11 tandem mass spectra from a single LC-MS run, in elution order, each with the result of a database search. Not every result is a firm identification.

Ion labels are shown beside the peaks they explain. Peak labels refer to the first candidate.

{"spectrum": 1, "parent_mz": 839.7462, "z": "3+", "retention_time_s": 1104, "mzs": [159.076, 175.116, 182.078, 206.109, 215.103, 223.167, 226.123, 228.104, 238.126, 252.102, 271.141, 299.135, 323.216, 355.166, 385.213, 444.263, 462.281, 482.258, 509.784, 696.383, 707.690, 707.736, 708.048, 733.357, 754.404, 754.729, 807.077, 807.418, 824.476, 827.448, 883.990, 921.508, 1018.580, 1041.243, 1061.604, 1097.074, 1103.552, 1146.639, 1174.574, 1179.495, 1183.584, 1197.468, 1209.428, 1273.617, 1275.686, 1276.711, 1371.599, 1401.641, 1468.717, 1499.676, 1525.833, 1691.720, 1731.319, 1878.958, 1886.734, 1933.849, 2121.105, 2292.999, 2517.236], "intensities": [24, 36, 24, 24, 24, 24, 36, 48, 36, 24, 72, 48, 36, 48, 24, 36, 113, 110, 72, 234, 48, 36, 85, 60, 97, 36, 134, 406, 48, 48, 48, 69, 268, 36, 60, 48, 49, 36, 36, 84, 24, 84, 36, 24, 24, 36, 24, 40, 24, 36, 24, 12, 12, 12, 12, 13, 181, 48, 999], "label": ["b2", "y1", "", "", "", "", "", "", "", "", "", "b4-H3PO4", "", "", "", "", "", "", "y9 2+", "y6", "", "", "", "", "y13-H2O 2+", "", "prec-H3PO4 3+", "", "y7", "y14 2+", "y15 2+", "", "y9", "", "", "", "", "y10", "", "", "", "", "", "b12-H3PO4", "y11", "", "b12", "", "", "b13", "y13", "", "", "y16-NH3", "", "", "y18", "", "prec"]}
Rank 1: SAS(ph)APQELQHLEQPPKPQQPAR (85%) / S(ph)ASAPQELQHLEQPPKPQQPAR (15%)
The site of the modification is ambiguous.
Modifications: phosphorylation on S3; Chemical formula: C105H170N33O37P; Calculated monoisotopic mass: 2516.2173 Da; Explained intensity: 54%; Cleavages seen: 11 of 21; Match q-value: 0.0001; Neutral mass: 2516.217 Da; Stretches of unproven order: S1-A2, S3-A4, P5-E7, H10-L11, P17-A21

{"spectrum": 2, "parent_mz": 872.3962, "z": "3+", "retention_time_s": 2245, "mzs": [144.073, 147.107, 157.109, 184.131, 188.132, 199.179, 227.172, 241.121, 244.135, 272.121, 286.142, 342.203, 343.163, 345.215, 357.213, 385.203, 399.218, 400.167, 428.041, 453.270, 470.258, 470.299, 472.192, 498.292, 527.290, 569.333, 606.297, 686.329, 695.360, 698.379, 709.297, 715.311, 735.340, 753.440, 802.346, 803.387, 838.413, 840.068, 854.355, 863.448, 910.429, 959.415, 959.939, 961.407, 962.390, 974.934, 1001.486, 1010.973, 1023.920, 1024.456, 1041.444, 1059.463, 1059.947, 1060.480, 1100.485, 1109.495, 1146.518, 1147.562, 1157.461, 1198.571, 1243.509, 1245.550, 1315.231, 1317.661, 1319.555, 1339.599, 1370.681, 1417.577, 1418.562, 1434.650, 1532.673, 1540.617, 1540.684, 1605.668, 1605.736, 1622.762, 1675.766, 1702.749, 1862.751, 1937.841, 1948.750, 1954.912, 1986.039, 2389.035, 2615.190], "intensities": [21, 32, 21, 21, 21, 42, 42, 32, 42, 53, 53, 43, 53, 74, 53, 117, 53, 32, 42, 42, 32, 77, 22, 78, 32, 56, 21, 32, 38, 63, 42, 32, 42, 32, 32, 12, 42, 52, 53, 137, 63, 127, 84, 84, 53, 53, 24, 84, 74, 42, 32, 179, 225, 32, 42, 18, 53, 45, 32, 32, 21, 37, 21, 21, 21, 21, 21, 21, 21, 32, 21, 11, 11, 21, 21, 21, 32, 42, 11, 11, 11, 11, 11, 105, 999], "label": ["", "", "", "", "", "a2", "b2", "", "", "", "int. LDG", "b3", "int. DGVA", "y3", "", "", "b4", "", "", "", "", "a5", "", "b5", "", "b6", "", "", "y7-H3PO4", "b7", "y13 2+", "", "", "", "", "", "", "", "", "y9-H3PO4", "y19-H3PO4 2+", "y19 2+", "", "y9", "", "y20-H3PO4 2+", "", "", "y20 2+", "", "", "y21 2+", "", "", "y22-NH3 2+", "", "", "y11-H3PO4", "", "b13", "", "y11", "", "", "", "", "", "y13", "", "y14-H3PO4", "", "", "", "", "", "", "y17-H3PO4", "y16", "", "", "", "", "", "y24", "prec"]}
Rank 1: ILDGVAEGSAGLDGDFHPAHSGS(ph)PTK (75%) / ILDGVAEGSAGLDGDFHPAHS(ph)GSPTK (25%)
The site of the modification is ambiguous.
Neutral mass: 2614.167 Da

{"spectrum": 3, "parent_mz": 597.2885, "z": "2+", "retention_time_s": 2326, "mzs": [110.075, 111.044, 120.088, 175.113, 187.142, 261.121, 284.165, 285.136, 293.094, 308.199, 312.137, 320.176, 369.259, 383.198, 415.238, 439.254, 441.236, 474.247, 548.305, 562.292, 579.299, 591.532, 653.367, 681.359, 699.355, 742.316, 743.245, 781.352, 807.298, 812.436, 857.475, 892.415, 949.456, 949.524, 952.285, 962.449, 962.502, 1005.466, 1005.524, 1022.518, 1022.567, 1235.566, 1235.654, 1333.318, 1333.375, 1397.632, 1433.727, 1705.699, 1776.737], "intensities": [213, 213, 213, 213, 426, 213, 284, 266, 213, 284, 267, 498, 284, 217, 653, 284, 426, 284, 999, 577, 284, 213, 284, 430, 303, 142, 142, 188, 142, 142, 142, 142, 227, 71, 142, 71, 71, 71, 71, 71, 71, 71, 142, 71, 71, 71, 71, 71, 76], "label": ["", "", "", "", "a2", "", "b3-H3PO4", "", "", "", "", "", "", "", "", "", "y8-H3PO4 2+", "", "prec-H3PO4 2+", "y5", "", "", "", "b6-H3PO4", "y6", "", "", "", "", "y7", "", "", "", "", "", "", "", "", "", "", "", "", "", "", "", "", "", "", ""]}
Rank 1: TIS(ph)IHFPNGK (90%) / T(ph)ISIHFPNGK (5%)
The site of the modification is ambiguous.
Modifications: phosphorylation on S3; Chemical formula: C51H81N14O17P; Calculated monoisotopic mass: 1192.5642 Da; Explained intensity: 32%; Cleavages seen: 3 of 9; Neutral mass: 1192.562 Da; Stretches of unproven order: T1-S3, F6-K10

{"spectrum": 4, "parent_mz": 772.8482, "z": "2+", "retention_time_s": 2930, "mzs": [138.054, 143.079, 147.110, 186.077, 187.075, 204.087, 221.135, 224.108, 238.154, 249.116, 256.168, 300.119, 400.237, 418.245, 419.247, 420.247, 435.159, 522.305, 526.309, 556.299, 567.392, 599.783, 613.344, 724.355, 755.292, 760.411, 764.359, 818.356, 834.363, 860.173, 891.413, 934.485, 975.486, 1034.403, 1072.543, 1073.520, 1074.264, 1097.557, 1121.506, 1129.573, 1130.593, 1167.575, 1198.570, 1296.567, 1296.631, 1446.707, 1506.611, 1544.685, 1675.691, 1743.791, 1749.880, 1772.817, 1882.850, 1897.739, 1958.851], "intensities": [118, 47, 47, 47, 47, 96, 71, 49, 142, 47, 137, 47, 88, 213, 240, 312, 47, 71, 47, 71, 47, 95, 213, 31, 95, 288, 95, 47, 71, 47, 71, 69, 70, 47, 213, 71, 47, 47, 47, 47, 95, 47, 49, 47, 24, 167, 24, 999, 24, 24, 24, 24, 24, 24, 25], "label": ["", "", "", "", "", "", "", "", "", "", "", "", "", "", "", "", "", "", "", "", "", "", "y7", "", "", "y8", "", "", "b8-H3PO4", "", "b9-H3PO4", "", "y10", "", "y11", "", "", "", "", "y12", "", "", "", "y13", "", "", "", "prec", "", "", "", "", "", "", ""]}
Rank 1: TFS(ph)GPSQFGGGGPLR (95%)
Modifications: phosphorylation on S3; Chemical formula: C65H98N19O23P; Calculated monoisotopic mass: 1543.6821 Da; Explained intensity: 38%; Cleavages seen: 6 of 14; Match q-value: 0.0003; Neutral mass: 1543.682 Da; Stretches of unproven order: T1-F2, S6-Q7, G9-R15

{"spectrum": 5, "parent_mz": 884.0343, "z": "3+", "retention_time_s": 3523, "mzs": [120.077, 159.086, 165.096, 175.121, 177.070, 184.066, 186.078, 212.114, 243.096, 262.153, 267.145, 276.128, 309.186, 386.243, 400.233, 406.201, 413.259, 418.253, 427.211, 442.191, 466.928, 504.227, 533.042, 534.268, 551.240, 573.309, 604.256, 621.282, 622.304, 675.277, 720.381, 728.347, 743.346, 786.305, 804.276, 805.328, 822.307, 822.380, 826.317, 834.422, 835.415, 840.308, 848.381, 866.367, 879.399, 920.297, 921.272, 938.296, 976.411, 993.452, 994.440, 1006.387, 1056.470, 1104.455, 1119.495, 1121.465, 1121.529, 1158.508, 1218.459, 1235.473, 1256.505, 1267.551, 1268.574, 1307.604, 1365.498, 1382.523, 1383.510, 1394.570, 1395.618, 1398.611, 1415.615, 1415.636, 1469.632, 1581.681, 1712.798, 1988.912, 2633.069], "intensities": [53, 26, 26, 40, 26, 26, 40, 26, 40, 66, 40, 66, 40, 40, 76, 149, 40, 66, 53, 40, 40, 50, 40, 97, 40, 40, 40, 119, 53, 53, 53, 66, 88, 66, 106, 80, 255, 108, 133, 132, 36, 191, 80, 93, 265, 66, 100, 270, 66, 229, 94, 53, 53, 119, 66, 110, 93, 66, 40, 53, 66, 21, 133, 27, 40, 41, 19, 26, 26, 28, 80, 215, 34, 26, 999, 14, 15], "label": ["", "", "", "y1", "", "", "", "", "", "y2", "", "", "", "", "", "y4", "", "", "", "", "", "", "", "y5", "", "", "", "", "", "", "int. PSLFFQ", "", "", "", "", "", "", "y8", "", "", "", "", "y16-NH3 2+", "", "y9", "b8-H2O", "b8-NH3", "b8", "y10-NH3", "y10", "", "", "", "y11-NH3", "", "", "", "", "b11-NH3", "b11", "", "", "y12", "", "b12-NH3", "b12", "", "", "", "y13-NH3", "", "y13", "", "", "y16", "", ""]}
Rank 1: TSSY(ph)GNTM(ox)PSLFFQNGNSSQGSSR (70%) / TS(ph)SYGNTM(ox)PSLFFQNGNSSQGSSR (5%) / TSS(ph)YGNTM(ox)PSLFFQNGNSSQGSSR (5%) / anything else (20%)
The site of the modification is ambiguous.
Neutral mass: 2649.081 Da

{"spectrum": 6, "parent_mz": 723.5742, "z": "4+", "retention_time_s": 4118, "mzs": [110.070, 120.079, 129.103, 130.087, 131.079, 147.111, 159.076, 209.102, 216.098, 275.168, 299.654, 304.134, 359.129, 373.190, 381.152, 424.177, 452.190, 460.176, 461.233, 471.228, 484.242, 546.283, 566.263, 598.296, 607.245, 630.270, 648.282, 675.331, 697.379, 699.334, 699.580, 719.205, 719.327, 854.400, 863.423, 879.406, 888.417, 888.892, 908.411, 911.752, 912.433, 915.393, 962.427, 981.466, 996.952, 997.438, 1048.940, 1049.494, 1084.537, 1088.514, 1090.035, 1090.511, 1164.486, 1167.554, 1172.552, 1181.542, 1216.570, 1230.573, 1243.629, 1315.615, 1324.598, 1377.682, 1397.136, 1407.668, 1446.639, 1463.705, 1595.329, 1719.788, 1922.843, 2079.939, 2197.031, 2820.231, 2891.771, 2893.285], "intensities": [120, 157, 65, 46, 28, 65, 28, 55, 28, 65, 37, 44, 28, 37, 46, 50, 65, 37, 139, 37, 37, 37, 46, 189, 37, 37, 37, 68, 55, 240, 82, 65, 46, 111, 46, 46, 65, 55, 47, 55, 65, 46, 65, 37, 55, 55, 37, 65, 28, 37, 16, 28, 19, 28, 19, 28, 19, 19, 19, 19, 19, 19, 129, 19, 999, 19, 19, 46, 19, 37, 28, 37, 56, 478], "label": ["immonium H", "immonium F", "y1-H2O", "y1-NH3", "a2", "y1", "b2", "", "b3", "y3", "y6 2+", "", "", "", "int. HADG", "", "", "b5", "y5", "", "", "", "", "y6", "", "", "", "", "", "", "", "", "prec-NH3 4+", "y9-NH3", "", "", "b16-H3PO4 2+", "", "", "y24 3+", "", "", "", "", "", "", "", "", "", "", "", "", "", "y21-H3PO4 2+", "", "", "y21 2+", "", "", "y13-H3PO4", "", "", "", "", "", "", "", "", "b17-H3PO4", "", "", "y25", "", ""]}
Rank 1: ASGEDRPSNFFNRLDS(ph)FSSVHADGAK (40%) / ASGEDRPS(ph)NFFNRLDSFSSVHADGAK (30%) / ASGEDRPSNFFNRLDSFS(ph)SVHADGAK (10%) / ASGEDRPSNFFNRLDSFSS(ph)VHADGAK (10%)
The site of the modification is ambiguous.
Neutral mass: 2890.268 Da

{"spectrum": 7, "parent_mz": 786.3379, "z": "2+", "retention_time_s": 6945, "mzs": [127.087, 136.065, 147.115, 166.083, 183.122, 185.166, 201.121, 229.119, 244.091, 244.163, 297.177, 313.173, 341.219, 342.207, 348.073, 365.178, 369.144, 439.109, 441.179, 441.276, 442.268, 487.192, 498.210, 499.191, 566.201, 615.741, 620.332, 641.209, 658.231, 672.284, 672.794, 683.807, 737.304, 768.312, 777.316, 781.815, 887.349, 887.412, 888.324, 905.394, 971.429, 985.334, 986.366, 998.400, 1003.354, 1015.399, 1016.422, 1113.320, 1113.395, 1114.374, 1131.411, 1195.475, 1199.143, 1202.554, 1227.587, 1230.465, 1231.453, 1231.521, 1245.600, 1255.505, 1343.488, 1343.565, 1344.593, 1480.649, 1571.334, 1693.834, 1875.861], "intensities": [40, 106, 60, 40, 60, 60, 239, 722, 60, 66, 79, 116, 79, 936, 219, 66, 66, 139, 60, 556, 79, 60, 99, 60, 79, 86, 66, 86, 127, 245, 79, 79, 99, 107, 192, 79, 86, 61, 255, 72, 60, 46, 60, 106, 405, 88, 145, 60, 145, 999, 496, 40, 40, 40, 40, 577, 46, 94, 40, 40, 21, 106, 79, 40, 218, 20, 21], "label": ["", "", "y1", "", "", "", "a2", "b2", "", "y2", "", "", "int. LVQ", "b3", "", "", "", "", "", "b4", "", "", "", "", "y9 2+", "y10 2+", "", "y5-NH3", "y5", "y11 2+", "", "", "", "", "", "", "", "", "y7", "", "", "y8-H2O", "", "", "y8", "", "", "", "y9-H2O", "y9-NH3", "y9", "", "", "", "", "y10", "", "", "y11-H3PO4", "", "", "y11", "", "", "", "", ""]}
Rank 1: DILVQDTEC(cam)SS(ph)PK (85%) / DILVQDTEC(cam)S(ph)SPK (15%)
The site of the modification is ambiguous.
Modifications: carbamidomethylation on C9 and phosphorylation on S11; Chemical formula: C61H103N16O28PS; Calculated monoisotopic mass: 1570.6586 Da; Explained intensity: 64%; Cleavages seen: 8 of 12; Neutral mass: 1570.661 Da; Stretches of unproven order: D1-I2, T7-E8, C9-S11

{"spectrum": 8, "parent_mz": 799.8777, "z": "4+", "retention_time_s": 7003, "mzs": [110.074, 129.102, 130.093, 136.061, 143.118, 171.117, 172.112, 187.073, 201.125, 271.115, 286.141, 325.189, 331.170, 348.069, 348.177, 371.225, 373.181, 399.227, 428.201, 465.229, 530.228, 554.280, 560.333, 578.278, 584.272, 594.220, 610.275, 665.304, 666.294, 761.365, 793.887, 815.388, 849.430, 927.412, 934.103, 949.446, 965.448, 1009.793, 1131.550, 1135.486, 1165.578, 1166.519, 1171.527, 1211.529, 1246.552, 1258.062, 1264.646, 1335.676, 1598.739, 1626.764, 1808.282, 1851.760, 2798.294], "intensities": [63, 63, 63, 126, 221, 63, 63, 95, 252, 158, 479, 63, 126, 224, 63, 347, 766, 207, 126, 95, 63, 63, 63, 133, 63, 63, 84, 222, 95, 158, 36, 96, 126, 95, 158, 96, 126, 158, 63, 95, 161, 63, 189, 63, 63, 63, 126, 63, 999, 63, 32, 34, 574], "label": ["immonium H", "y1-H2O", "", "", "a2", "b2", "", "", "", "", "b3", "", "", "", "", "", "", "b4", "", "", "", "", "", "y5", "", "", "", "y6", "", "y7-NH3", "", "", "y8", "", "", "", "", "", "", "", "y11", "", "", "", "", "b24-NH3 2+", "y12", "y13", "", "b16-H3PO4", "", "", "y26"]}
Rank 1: VADIPPAS(ph)PKHDVSDDHAVSQTALSTENSK (70%) / VADIPPASPKHDVS(ph)DDHAVSQTALSTENSK (20%)
The site of the modification is ambiguous.
Neutral mass: 3195.482 Da

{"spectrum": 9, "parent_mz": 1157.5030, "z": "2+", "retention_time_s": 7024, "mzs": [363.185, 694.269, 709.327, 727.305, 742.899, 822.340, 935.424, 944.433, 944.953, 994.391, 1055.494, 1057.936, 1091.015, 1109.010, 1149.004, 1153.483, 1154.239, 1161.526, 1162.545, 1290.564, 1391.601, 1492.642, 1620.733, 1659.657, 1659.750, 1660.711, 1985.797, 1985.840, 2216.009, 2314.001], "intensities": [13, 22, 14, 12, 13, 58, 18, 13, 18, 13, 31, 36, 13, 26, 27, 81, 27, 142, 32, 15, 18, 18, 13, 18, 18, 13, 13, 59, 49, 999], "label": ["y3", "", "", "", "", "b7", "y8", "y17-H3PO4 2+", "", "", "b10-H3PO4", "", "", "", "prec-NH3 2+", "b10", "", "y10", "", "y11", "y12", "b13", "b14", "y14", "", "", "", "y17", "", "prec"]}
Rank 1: SLQPTQS(ph)TTEPEIQSDESEK (70%) / SLQPTQST(ph)TEPEIQSDESEK (20%)
The site of the modification is ambiguous.
Neutral mass: 2312.991 Da

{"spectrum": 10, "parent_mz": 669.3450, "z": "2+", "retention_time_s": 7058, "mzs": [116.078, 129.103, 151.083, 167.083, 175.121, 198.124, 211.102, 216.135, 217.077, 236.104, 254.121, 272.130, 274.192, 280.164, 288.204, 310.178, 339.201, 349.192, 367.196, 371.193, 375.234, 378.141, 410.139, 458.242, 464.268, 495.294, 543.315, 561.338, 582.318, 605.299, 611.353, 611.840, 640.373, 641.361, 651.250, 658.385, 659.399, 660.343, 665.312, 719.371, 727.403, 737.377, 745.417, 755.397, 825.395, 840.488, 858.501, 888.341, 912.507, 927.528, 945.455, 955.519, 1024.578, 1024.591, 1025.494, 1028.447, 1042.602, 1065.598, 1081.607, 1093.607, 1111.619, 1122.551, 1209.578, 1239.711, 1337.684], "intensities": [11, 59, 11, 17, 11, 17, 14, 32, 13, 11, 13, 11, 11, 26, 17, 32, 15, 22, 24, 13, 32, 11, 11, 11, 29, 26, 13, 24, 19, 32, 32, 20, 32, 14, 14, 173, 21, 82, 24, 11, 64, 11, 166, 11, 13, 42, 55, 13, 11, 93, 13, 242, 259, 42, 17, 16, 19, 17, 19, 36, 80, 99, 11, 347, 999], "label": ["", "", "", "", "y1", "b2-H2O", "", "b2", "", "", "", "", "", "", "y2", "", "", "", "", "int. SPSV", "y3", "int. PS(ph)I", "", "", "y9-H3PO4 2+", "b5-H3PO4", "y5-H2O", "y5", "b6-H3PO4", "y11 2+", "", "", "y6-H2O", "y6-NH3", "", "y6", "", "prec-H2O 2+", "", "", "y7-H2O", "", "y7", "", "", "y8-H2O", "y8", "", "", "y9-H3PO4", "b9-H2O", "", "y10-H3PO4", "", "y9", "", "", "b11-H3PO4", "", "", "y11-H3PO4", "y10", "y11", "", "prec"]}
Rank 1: KSPS(ph)ISPSVSLR (90%) / KSPSIS(ph)PSVSLR (10%)
The site of the modification is ambiguous.
Modifications: phosphorylation on S4; Chemical formula: C54H97N16O21P; Calculated monoisotopic mass: 1336.6752 Da; Explained intensity: 67%; Cleavages seen: 10 of 11; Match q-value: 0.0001; Neutral mass: 1336.675 Da; Stretches of unproven order: S8-V9

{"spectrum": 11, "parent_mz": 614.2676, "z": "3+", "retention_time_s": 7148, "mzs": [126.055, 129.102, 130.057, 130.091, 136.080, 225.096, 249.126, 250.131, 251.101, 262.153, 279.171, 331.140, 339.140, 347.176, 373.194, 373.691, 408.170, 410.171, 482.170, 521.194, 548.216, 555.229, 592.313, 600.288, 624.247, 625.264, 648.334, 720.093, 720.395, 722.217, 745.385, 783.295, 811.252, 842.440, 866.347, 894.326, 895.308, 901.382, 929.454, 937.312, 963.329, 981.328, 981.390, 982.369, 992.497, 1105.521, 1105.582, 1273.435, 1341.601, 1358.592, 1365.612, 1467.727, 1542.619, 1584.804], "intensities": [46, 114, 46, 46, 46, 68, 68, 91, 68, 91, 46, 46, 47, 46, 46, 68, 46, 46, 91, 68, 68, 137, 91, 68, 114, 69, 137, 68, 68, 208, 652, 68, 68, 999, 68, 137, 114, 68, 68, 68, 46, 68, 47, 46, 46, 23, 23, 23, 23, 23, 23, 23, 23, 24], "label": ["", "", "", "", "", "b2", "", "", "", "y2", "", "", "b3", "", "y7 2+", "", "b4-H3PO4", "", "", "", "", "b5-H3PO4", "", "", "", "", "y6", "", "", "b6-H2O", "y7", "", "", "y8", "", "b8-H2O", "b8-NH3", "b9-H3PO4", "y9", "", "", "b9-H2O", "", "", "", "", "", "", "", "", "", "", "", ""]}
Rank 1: HSNS(ph)FSATSPPGLSESR (65%) / HSNSFS(ph)ATSPPGLSESR (25%)
The site of the modification is ambiguous.
Neutral mass: 1839.781 Da

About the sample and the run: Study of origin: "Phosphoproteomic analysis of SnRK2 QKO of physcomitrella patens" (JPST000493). Conditions of this sample: organism: Physcomitrella patens. The proteins were cleaved with trypsin. What were the spectra measured on? TripleTOF 5600.